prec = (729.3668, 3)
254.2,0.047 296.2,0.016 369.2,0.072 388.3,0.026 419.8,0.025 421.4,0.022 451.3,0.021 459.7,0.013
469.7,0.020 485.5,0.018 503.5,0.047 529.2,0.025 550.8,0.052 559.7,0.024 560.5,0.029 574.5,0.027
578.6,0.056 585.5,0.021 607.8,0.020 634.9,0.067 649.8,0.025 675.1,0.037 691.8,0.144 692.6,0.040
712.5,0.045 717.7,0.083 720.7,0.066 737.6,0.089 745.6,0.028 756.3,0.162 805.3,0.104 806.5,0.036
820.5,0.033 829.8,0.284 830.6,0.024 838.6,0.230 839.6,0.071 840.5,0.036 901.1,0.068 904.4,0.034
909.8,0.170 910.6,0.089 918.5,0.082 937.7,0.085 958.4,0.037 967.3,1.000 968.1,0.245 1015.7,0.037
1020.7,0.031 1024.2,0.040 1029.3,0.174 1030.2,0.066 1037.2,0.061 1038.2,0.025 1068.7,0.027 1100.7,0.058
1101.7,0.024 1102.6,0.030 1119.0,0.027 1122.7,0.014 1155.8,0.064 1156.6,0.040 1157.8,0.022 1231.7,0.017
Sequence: [Delta:H(2)C(2)]-INDC[Carbamidomethyl]FELLSMVTYADKLK 0.85 or anything else 0.15
Intensity explained: 64% | Cleavages seen: 16 of 17 | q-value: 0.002 | Protein's organism: Staphylococcus aureus
Matched peaks: b2 (254.2), b3 (369.2), y3 (388.3), y4 (503.5), y5 (574.5), y10²⁺ (578.6), y11²⁺ (634.9), b11²⁺ (675.1), y12²⁺ (691.8), y6 (737.6), y13²⁺ (756.3), b6 (805.3), b6 M+1 (806.5), y14²⁺ (829.8), y7 (838.6), y7 M+1 (839.6), y15²⁺ (909.8), b7 (918.5), y8 (937.7), y16²⁺ (967.3), b17²⁺ (1020.7), y17²⁺ (1024.2), y9 (1068.7), y10 (1155.8), y10 M+1 (1156.6)

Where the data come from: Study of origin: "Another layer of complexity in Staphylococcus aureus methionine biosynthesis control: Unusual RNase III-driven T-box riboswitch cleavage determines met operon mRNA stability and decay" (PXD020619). Sample: Staphylococcus aureus subsp. aureus str. Newman. The sample: strain: Newman; material: cells; medium: chemically defined medium without methionine; treatment: methionine addition after methionine deprivation; dose: 10 mM methionine. Cleaved with trypsin. The fragment scans are low resolution (about ±0.5 m/z).